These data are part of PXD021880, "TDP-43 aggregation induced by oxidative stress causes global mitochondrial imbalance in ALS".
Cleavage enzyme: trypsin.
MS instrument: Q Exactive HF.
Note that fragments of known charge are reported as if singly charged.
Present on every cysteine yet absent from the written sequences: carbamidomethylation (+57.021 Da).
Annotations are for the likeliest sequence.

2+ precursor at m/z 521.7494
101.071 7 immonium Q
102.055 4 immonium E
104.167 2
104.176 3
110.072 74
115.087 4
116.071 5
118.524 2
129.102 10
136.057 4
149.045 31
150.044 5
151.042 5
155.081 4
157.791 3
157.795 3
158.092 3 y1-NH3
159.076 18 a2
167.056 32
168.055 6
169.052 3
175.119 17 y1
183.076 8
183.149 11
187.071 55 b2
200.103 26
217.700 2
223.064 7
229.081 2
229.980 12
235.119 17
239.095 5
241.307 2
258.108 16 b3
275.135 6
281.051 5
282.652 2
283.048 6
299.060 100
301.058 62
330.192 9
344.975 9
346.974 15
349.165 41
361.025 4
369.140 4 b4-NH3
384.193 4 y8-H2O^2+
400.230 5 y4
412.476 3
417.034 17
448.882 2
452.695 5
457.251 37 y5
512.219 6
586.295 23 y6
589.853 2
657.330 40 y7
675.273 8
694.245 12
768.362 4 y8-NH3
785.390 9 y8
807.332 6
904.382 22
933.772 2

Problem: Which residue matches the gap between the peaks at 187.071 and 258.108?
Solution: The gap equals 71.037 and corresponds to alanine (A), which has a residue mass of 71.037.

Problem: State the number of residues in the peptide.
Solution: Number of residues: 11.

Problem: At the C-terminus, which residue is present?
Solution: It is arginine (R).

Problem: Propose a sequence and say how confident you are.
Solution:
1. DAAQAEGGPAR (prob. 99%)

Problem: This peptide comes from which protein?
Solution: Nitric oxide-associated protein 1 (Noa1, Q9JJG9), residues 167 to 177.